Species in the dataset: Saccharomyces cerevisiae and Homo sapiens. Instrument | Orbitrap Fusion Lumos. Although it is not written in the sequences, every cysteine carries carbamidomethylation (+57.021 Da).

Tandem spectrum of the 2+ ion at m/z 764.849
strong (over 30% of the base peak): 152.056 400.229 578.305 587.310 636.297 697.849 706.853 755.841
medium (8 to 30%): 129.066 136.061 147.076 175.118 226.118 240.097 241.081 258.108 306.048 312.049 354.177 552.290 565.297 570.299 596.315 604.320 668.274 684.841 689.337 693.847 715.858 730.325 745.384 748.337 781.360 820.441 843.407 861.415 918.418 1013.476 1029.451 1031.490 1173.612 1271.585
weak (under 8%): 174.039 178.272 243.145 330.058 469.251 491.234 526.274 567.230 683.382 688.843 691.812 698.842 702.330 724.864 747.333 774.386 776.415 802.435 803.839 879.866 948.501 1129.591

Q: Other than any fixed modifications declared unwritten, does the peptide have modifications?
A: Yes, it bears phosphorylation on S9.

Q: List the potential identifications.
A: EQPQQHITS(+79.97)PQR - almost certain, 98%

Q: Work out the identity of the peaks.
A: y1 = 175.118 | y3 = 400.229 | y4 = 567.230 | y5 = 668.274 | y6 = 781.360 | y7 = 918.418 | y10 = 1271.585 | y10^2+ = 636.297 | b2 = 258.108 | b6 = 748.337 | b7 = 861.415 | y4-H3PO4 = 469.251 | y5-H3PO4 = 570.299 | y6-H3PO4 = 683.382 | y7-H3PO4 = 820.441 | y8-H3PO4 = 948.501 | y8-NH3 = 1029.451 | y10-H3PO4 = 1173.612 | y10-H3PO4^2+ = 587.310 | y11-NH3^2+ = 691.812 | b2-H2O = 240.097 | b2-NH3 = 241.081 | b6-H2O = 730.325 | b7-H2O = 843.407 | b9-H3PO4 = 1031.490 | prec-H3PO4^2+ = 715.858 | prec-H2O^2+ = 755.841 | int. QP = 226.118 | int. QPQ = 354.177 | int. PQQH = 491.234 | int. PQQHI = 604.320

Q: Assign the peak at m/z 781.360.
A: Ion: y6. m/z: 781.360. Corresponds to the last 6 residues (ITSPQR), charge 1+.

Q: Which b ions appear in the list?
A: b2, b6 and b7.